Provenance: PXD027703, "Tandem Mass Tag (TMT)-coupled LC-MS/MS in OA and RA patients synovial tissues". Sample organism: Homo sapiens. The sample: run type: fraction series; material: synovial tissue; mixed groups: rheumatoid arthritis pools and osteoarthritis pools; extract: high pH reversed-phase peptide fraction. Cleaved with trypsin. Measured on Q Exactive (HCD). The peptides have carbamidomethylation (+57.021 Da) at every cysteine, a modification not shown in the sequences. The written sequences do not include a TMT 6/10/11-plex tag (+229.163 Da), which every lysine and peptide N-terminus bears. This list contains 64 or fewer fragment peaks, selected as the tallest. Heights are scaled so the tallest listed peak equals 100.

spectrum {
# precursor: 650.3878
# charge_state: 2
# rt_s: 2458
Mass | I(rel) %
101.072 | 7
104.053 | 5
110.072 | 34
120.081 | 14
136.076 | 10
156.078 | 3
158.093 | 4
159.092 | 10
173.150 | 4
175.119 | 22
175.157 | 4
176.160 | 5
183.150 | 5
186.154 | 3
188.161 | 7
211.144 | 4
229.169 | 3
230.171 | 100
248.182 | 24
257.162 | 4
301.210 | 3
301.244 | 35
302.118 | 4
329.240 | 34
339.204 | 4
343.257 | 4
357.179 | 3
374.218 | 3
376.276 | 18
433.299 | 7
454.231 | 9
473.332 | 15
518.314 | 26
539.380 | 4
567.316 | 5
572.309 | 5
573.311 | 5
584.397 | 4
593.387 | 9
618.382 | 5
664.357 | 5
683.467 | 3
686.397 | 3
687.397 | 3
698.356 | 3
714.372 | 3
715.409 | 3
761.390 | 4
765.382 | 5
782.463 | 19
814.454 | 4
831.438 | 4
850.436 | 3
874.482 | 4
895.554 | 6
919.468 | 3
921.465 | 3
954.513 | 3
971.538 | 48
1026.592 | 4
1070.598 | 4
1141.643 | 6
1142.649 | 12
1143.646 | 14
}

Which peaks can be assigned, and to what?
175.119: y1 +R, 518.314: y4 +LMV, 874.482: y7 +LQD, 971.538: y8 +P, 329.240: b1 +V, 539.380: b3 +PL, 782.463: b5 +QD, 895.554: b6 +L, 1026.592: b7 +M, 158.093: y1-17, 257.162: y2-17, 954.513: y8-17, 301.244: a1, 339.204: int. PLQ, 357.179: int. LQD, 454.231: int. PLQD, 567.316: int. PLQDL, 698.356: int. PLQDLM, 101.072: Imm-Q, 104.053: Imm-M, 230.171: whole tag

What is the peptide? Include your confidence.
VPLQDLMVR (prob. 99%)

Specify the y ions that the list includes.
y1, y4, y7 and y8.

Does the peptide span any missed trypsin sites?
None present.